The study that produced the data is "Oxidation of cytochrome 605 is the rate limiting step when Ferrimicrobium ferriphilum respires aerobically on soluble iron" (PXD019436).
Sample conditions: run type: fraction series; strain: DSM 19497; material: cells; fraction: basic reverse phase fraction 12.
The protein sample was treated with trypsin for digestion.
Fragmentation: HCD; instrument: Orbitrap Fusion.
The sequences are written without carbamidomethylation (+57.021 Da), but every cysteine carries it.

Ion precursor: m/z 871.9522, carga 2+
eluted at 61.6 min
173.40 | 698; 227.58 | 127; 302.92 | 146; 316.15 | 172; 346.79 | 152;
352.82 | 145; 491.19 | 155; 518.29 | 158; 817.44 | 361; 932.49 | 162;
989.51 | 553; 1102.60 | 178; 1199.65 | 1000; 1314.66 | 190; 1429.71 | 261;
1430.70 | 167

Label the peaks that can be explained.
ion	m/z
y4	518.29
y6	817.44
y7	932.49
y8	989.51
y9	1102.60
y10	1199.65
y11	1314.66
y12	1429.71
int SLD	316.15

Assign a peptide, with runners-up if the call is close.
LSLDDPIGDWITELR
How sure: 99%